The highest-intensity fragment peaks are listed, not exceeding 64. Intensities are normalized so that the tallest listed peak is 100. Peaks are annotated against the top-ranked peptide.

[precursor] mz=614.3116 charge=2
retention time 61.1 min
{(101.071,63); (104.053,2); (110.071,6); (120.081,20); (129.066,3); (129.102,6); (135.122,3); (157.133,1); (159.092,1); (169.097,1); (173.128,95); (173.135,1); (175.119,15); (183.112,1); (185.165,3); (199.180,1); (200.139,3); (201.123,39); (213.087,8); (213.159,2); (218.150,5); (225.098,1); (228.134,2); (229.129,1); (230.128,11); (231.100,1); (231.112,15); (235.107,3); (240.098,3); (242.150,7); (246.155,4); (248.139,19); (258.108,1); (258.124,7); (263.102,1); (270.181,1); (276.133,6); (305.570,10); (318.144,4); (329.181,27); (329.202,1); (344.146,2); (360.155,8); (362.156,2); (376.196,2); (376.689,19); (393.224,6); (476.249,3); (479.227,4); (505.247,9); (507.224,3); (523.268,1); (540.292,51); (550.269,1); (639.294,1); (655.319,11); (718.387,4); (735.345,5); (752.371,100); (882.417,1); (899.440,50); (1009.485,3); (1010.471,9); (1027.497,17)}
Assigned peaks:
175.119  y1
246.155  y2
393.224  y3
540.292  y4
655.319  y5
752.371  y6
376.689  y6++
899.440  y7
1027.497  y8
201.123  b2
329.181  b3
476.249  b4
229.129  y2-NH3
376.196  y3-NH3
523.268  y4-NH3
735.345  y6-NH3
882.417  y7-NH3
1009.485  y8-H2O
1010.471  y8-NH3
505.247  y8-H2O++
183.112  b2-H2O
173.128  a2
213.087  int PD
235.107  int DF-CO
242.150  int LQ
248.139  int QF-CO
263.102  int DF
276.133  int QF
360.155  int FPD
507.224  int FPDF
101.071  Imm-Q
120.081  Imm-F
Candidate peptides: {"SLQFPDFFAR": "secure"}
Modifications: none | Error: +0.2 ppm | Bonds covered: 8 of 9 | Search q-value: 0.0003 | Protein: Myeloblastin (Prtn3, Q61096) | Location: 228-237 | Taxon: Mus musculus | Cleavage: one end was not made by the enzyme | Order not fixed by the main ion series: S1-L2

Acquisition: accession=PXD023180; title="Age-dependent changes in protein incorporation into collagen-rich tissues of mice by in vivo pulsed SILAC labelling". The sample under study is from Mus musculus. Experimental condition: treatment: pulsed SILAC heavy lysine diet. The sample was digested using trypsin. MS/MS fragmentation: HCD.